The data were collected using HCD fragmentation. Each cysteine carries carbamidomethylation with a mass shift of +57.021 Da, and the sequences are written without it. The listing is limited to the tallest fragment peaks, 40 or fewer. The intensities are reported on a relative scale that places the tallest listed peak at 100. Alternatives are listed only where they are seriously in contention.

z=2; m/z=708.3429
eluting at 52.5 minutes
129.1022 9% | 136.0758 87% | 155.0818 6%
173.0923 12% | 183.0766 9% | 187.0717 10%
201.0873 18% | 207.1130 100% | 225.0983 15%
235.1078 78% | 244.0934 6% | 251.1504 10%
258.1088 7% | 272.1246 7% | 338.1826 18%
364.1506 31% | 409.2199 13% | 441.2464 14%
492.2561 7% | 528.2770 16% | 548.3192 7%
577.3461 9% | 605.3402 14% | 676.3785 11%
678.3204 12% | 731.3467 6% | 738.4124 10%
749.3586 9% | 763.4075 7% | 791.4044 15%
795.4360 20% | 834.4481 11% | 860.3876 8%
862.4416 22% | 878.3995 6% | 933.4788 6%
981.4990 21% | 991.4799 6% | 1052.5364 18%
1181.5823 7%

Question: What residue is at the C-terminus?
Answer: T, threonine.

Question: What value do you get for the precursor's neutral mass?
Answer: (m/z − 1.00728) × 2 = 1414.671 Da.

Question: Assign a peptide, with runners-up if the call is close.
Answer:
  YAEAGEGPISHLAT, confident, 99%

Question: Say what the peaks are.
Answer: 136.0758 -> imm. Y | 155.0818 -> internal-GP | 173.0923 -> y2-H2O | 183.0766 -> internal-AE-H2O | 187.0717 -> internal-GE | 201.0873 -> internal-AE | 207.1130 -> a2 | 225.0983 -> internal-SH | 235.1078 -> b2 | 244.0934 -> internal-GEG | 251.1504 -> internal-HL | 258.1088 -> internal-EAG | 272.1246 -> internal-AEA | 338.1826 -> internal-ISH | 364.1506 -> b3 | 409.2199 -> internal-SHLA | 441.2464 -> y4 | 528.2770 -> y5 | 548.3192 -> internal-PISHL | 738.4124 -> y7 | 795.4360 -> y8 | 981.4990 -> y10 | 1052.5364 -> y11 | 1181.5823 -> y12

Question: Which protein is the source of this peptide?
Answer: Microsomal triglyceride transfer protein large subunit (MTTP, P55157), residues 492 to 505.

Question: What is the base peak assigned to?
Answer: m/z 207.1130 is a2: the first 2 residues (YA), charge 1+, minus CO.